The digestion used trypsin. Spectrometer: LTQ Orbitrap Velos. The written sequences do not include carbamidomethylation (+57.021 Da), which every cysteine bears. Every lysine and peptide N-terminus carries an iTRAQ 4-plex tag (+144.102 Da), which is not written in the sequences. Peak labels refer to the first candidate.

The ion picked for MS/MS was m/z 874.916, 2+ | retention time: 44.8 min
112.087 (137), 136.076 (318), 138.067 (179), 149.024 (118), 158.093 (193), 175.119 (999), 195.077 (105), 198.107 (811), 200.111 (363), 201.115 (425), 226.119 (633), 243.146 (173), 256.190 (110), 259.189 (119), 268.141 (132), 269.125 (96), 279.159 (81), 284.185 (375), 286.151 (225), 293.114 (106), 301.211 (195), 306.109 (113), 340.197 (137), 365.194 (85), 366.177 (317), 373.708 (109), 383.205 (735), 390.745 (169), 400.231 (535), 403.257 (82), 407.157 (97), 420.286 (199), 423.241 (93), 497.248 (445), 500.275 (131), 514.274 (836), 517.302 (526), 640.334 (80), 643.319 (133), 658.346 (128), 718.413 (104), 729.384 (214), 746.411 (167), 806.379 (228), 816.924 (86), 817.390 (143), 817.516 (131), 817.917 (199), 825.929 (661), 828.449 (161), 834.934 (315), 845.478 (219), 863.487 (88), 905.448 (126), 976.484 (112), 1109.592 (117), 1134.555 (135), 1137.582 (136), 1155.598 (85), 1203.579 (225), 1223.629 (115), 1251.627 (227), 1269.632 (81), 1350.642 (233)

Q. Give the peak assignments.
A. {"112.087": "imm. R-NH3", "136.076": "imm. Y", "158.093": "y_1-NH3", "175.119": "y_1", "226.119": "internal-PQ", "286.151": "y_2-NH3", "293.114": "internal-YE", "301.211": "b_1", "373.708": "b_6-H3PO4 2+", "383.205": "y_3-NH3", "400.231": "y_3", "407.157": "internal-YEN", "420.286": "a_2", "423.241": "b_7-H3PO4 2+", "497.248": "y_4-NH3", "514.274": "y_4", "517.302": "b_3-H3PO4", "643.319": "y_5", "746.411": "b_6-H3PO4", "806.379": "y_6", "825.929": "p-H3PO4 2+", "845.478": "b_7-H3PO4", "905.448": "y_7", "976.484": "y_8", "1134.555": "y_10", "1137.582": "b_9-H3PO4", "1203.579": "y_11-H3PO4", "1251.627": "b_10-H3PO4", "1350.642": "y_12-H3PO4"}

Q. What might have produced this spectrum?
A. RFS(ph)GTAVYENPQR
Estimated probability: 95%